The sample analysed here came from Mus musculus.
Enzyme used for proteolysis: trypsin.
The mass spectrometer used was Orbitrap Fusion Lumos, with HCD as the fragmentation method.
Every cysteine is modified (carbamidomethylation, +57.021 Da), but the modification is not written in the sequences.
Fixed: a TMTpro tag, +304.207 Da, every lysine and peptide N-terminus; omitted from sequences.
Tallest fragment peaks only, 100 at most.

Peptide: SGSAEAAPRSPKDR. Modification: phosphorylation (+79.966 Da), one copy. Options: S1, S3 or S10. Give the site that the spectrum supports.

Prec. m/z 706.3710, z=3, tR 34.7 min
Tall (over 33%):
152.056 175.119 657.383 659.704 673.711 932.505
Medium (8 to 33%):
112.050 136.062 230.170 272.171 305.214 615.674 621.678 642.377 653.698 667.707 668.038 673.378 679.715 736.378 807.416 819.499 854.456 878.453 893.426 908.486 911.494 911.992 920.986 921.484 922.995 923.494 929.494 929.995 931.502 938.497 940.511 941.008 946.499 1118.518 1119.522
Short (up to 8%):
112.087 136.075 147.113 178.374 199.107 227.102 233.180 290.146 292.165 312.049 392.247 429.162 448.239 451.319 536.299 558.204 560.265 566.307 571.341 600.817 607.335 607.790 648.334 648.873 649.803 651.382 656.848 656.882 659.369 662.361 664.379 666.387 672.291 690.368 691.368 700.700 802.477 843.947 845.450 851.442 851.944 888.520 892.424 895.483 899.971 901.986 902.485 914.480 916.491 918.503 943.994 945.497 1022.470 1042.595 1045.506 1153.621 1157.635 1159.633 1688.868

The modification is on S10: SGSAEAAPRS[Phospho]PKDR. Placement on S10 fits b(5)+ at 736.378, b(6)+ at 807.416 and b(7)+ at 878.453; placement on S3 does not. A modification at S10 accounts for b(5)+ at 736.378, b(6)+ at 807.416 and b(7)+ at 878.453, whereas one at S1 does not.

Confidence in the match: 0.99
Fragment matches:
- 112.09: imm. R-NH3
- 175.12: y(1)+
- 290.15: y(2)+
- 305.21: intact tag
- 392.25: b(1)+
- 536.30: b(3)+
- 566.31: b(9)++
- 571.34: y(7)-H3PO4++
- 600.82: b(10)-H3PO4++
- 607.34: b(4)+
- 642.38: y(9)-H3PO4++
- 649.80: b(10)++
- 673.71: prec-H3PO4+++
- 691.37: y(9)++
- 700.70: prec-NH3+++
- 736.38: b(5)+
- 802.48: y(4)-NH3+
- 807.42: b(6)+
- 819.50: y(4)+
- 878.45: b(7)+
- 888.52: y(5)-H3PO4+
- 914.48: b(12)++